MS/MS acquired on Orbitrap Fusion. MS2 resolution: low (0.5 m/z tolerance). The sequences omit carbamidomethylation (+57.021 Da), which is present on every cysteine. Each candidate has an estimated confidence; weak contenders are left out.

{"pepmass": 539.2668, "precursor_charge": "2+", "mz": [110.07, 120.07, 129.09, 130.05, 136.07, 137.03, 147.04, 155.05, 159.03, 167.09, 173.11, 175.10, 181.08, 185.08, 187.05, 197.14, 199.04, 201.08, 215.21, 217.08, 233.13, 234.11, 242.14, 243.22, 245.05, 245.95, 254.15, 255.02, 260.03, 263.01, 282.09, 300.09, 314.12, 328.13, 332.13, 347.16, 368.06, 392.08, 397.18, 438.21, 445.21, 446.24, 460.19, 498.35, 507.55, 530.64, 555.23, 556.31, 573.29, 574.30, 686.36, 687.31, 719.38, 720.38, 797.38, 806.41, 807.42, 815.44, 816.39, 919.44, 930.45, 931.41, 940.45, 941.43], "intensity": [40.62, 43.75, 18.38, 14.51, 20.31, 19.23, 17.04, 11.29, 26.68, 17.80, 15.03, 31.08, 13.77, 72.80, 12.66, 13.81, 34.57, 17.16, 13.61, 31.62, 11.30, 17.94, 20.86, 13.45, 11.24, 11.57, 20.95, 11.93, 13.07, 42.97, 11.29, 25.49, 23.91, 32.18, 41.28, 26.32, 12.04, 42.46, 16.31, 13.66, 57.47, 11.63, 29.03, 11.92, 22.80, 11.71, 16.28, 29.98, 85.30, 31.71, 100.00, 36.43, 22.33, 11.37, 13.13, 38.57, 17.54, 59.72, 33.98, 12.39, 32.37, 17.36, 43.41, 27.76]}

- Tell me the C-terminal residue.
  R, arginine.

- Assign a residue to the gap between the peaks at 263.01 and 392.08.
  The peaks are 129.07 apart, matching glutamate (E) with residue mass 129.04.

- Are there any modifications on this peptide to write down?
  Yes, the peptide has oxidation on M1 and a heavy SILAC label on R8.

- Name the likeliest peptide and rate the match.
  M[Oxidation]DELQLFR[Label:13C(6)15N(4)] [0.99]

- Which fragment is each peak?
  {"immonium F": 120.07, "y1-18": 167.09, "y1": 185.08, "b2-18": 245.05, "b2": 263.01, "y2-18": 314.12, "y2": 332.13, "b3": 392.08, "y3": 445.21, "y3 isotope": 446.24, "y4-17": 556.31, "y4": 573.29, "y4 isotope": 574.30, "y5": 686.36, "y5 isotope": 687.31, "y6-18": 797.38, "y6": 815.44, "y6 isotope": 816.39, "y7": 930.45, "y7 isotope": 931.41}

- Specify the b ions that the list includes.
  b2 and b3.

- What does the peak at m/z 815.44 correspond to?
  Peak at m/z 815.44, assigned y6: the last 6 residues (ELQLFR), charge 1+.